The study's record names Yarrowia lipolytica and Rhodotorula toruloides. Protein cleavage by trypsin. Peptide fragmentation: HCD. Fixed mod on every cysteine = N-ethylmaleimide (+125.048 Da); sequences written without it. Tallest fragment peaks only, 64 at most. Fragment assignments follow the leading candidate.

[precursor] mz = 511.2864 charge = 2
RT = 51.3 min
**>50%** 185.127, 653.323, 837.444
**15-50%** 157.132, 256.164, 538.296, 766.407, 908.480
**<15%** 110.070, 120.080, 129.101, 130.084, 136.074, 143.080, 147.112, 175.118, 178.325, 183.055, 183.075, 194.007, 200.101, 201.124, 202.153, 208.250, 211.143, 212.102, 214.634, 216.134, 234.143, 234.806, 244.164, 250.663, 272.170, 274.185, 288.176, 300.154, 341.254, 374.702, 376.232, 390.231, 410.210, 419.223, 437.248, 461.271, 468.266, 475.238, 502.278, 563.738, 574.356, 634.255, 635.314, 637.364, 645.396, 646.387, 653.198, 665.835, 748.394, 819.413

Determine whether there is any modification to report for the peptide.
None to report.

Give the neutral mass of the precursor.
From (m/z − 1.00728) × 2 we get 1020.558 Da.

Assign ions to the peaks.
imm. Y	136.074
internal AA	143.080
a2	157.132
y1	175.118
b2	185.127
b3	256.164
y2	274.185
internal ALD	300.154
y6-H2O 2+	374.702
y7 2+	419.223
y3	437.248
prec-H2O 2+	502.278
y4	538.296
y5-H2O	635.314
y5	653.323
y6	766.407
y7	837.444
y8	908.480

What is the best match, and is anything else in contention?
LAALDTYVR (0.99)

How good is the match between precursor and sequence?
Calc. m/z 511.2875, error -2.1 ppm.

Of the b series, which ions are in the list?
b2 and b3.